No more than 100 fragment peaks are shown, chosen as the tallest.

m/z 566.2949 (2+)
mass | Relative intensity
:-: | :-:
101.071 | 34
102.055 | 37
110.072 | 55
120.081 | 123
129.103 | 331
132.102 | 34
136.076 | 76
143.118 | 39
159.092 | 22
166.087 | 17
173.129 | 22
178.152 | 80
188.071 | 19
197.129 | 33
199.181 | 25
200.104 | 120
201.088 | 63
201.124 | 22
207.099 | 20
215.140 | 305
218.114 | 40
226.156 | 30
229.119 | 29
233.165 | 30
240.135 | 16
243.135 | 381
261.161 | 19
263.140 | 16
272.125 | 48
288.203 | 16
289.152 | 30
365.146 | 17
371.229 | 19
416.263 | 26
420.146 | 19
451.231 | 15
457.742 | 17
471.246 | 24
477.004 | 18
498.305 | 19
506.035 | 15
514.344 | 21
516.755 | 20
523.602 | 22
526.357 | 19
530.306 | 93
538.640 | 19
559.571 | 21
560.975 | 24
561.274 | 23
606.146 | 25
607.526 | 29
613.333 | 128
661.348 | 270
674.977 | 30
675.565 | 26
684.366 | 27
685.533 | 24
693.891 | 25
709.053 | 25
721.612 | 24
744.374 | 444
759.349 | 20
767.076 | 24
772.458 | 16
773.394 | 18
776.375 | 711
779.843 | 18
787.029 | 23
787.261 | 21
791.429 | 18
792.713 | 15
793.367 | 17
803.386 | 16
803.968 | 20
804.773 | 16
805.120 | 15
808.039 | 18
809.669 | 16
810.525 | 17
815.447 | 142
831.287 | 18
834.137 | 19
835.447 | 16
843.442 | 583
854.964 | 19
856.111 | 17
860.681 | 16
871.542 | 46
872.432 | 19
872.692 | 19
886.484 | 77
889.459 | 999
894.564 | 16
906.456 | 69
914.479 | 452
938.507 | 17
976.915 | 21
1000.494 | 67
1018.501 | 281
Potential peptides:
#1 LEIDMNQRI | near certain, 99%
Modified residues: none | Chemical formula: C47H82N14O16S | Mass error: -0.1 ppm | Share of listed intensity explained: 44% | Cleavages seen: 8 of 8 | From protein: Ubiquitin carboxyl-terminal hydrolase 5 (USP5, P45974) | Taxon: Homo sapiens | Measured neutral mass: 1130.575 Da
Ions assigned:
132.102: y1
288.203: y2
416.263: y3
530.306: y4
661.348: y5
776.375: y6
889.459: y7
1018.501: y8
243.135: b2
471.246: b4
1000.494: b8
759.349: y6-NH3
872.432: y7-NH3
215.140: a2
201.124: int(ID-CO)
229.119: int(ID)
101.071: immonium Q
102.055: immonium E

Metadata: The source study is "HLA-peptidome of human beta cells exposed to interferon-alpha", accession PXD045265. Derived from Homo sapiens. Experimental condition: strain: ECN90 beta-cell line; material: pancreatic beta cells; treatment: interferon-alpha; fraction: even HPLC fractions pool. Digestion enzyme: none used. Data were collected on Q Exactive HF.